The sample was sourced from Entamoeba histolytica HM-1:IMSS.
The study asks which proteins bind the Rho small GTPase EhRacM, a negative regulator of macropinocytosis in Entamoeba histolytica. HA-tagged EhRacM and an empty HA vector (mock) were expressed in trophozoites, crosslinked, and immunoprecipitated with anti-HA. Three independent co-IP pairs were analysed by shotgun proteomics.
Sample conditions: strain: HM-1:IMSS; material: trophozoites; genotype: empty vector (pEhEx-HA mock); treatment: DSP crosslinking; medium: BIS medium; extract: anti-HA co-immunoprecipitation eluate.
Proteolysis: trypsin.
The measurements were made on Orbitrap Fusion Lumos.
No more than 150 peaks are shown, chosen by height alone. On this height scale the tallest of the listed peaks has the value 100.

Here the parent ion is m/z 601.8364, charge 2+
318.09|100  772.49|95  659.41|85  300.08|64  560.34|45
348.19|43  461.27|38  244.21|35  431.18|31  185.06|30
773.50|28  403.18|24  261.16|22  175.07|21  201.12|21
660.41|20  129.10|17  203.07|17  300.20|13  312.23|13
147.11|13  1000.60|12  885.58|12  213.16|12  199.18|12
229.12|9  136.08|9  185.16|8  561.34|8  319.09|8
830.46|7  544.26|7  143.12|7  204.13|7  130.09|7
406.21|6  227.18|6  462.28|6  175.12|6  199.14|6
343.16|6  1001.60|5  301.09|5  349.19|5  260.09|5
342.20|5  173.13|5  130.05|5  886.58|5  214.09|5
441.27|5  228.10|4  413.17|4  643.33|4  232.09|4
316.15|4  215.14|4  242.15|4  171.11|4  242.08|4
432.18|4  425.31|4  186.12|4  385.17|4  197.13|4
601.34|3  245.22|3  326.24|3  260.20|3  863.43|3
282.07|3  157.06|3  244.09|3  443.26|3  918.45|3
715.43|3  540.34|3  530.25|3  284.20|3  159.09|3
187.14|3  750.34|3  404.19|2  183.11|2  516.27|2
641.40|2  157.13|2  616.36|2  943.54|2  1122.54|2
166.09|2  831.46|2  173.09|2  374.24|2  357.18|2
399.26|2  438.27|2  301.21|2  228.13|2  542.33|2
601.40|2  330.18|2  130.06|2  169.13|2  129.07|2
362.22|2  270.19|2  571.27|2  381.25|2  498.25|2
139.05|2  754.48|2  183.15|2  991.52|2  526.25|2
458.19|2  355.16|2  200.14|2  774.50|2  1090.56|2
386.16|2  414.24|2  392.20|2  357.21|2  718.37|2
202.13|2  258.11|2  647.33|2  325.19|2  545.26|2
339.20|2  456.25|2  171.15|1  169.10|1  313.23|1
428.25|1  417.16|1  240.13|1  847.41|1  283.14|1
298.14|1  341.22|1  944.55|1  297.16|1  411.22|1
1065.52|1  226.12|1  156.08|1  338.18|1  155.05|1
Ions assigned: 147.11 = y1 +K, 204.13 = y2 +G, 261.16 = y3 +G, 348.19 = y4 +S, 461.27 = y5 +L, 560.34 = y6 +V, 659.41 = y7 +V, 772.49 = y8 +I, 885.58 = y9 +I, 1000.60 = y10 +D, 203.07 = b2 +DS, 318.09 = b3 +D, 431.18 = b4 +I, 544.26 = b5 +I, 643.33 = b6 +V, 129.10 = y1-H2O, 130.09 = y1-NH3, 186.12 = y2-H2O, 330.18 = y4-H2O, 443.26 = y5-H2O, 542.33 = y6-H2O, 641.40 = y7-H2O, 754.48 = y8-H2O, 185.06 = b2-H2O, 300.08 = b3-H2O, 413.17 = b4-H2O, 526.25 = b5-H2O, 175.07 = a2, 403.18 = a4, 516.27 = a5, 171.15 = int(VV-CO), 173.13 = int(LS-CO), 183.11 = int(LS-H2O), 185.16 = int(IV-CO), 199.14 = int(VV), 199.18 = int(II-CO), 201.12 = int(LS), 213.16 = int(IV), 227.18 = int(II), 229.12 = int(DI), 298.14 = int(SDI-H2O), 312.23 = int(IVV), 316.15 = int(SDI), 326.24 = int(IIV), 342.20 = int(DII), 357.21 = int(VLSG), 399.26 = int(VVLS), 425.31 = int(IIVV), 441.27 = int(DIIV), 202.13 = int(LS) iso1, 301.09 = b3-H2O iso1, 313.23 = int(IVV) iso1, 319.09 = b3 iso1, 349.19 = y4 iso1, 404.19 = a4 iso1, 432.18 = b4 iso1, 462.28 = y5 iso1, 545.26 = b5 iso1, 561.34 = y6 iso1, 660.41 = y7 iso1, 773.50 = y8 iso1, 774.50 = y8 iso2, 886.58 = y9 iso1, 1001.60 = y10 iso1
Candidates:
1. DSDIIVVLSGGK	confident
PTMs: none | Elemental formula: C52H91N13O19 | Calculated monoisotopic mass: 1201.6554 Da | Matched intensity: 78% | Backbone bonds with an ion: 10 of 11